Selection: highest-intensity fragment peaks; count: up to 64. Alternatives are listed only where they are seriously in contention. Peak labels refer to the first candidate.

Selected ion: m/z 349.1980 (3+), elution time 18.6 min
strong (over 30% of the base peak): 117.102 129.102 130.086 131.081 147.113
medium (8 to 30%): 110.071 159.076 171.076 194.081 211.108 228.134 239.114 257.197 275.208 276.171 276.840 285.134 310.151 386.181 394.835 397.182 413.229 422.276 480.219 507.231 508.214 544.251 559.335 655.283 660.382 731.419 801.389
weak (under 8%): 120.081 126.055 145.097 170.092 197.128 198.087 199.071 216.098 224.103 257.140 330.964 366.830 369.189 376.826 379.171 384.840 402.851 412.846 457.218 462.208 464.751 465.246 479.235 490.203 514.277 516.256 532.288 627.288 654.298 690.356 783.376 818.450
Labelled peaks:
ion	m/z
imm(H)	110.07
imm(F)	120.08
y1-H2O	129.10
y1-NH3	130.09
y1	147.11
b2-NH3	211.11
b2	228.13
y2-H2O	257.20
y2	275.21
internal-ATH	310.15
internal-THF	386.18
internal-SATH	397.18
internal-HFK	413.23
y3	422.28
internal-ATHF	457.22
y8-H2O²⁺	464.75
y8-NH3²⁺	465.25
internal-THFK	514.28
y4	559.34
y5	660.38
y6	731.42
y7	818.45
Top candidate: VQSATHFKK
Est. probability: 0.99
Calculated monoisotopic mass: 1044.5716 Da
Precursor mass error: +0.5 ppm
Backbone bonds with an ion: 7 of 8
Measured neutral mass: 1044.572 Da

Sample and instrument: The sample comes from Homo sapiens. Experimental condition: clinical group: histologically normal; time: adult; material: rectum; extract: basic reversed-phase peptide fractionation; method: basic reversed-phase fractionation, LTQ Orbitrap Elite; fraction: 22. Digestion of the proteins employed trypsin. The technique used to fragment the peptides was HCD.